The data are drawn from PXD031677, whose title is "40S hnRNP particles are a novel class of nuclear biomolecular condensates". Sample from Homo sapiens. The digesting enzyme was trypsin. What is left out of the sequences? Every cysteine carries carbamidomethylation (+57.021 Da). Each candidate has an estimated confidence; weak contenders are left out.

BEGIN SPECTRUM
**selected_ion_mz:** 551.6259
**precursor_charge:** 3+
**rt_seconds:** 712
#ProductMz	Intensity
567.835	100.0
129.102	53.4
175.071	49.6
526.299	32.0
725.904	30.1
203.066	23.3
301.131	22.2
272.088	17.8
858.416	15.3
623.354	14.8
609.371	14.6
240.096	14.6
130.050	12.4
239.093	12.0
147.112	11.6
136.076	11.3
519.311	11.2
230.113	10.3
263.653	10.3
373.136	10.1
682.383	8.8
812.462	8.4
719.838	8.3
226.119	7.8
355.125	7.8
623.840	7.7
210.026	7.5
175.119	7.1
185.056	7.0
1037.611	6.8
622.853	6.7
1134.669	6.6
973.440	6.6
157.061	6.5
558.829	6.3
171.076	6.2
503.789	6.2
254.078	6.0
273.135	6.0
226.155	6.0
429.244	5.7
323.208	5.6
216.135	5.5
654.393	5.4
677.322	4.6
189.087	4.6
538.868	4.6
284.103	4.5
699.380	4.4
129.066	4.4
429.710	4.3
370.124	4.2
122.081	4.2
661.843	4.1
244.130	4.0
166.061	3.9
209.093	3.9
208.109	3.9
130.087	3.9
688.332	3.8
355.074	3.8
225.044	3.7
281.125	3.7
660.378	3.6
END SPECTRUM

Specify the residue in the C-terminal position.
K (lysine).

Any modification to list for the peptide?
No, there is none to report.

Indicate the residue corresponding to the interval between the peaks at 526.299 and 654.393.
The residue matching the gap of 128.094 is lysine (K), residue mass 128.095.

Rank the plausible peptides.
DSSTQPPKSAKPPAGGK (prob. 99%)

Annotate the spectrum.
y12++ at 567.84, y1-H2O at 129.10, a2 at 175.07, y6 at 526.30, y15++ at 725.90, b2 at 203.07, b3-H2O at 272.09, y13-NH3++ at 623.35, int. PPKSAK at 609.37, y1 at 147.11, y11++ at 519.31, int. TQ at 230.11, y6++ at 263.65, b4-H2O at 373.14, y14++ at 682.38, y9 at 812.46, int. QP at 226.12, b2-H2O at 185.06, y11 at 1037.61, y13-H2O++ at 622.85, y12 at 1134.67, y12-H2O++ at 558.83, int. ST-H2O at 171.08, int. PK at 226.16, y5 at 429.24, int. PPK at 323.21, int. KS at 216.14, y7 at 654.39, int. ST at 189.09, int. AG at 129.07, y3-NH3 at 244.13, y1-NH3 at 130.09

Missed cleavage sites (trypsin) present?
n = 1; after K8.